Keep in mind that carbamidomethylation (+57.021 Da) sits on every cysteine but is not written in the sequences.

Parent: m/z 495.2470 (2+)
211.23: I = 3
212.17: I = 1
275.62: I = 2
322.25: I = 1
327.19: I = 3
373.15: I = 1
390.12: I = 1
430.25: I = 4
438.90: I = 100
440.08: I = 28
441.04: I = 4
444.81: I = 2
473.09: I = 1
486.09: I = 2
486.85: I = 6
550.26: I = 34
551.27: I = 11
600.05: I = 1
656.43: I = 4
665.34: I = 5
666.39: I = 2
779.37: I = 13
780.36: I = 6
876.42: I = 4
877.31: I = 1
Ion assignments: 322.25 -> y2 +FR, 550.26 -> y4 +PM, 665.34 -> y5 +D, 779.37 -> y6 +N, 876.42 -> y7 +P, 438.90 -> y7++, 211.23 -> b2 +LP, 551.27 -> y4 isotope, 666.39 -> y5 isotope, 780.36 -> y6 isotope, 877.31 -> y7 isotope
Top candidate: LPNDPMFR
P(correct): 99%
Mods: none | Theoretical neutral mass: 988.4800 Da | Precursor mass error: -0.6 ppm | Explained intensity: 75% | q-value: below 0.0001 | Order not shown by the fragments: P5-M6, F7-R8

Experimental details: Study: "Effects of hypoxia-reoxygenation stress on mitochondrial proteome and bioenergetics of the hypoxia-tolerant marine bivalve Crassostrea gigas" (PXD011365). The sample originates from Magallana gigas. The sample: material: gill mitochondria; extract: phosphoprotein-enriched mitochondrial proteins. enzyme=trypsin. Expect fragment mass errors of up to 0.5 m/z.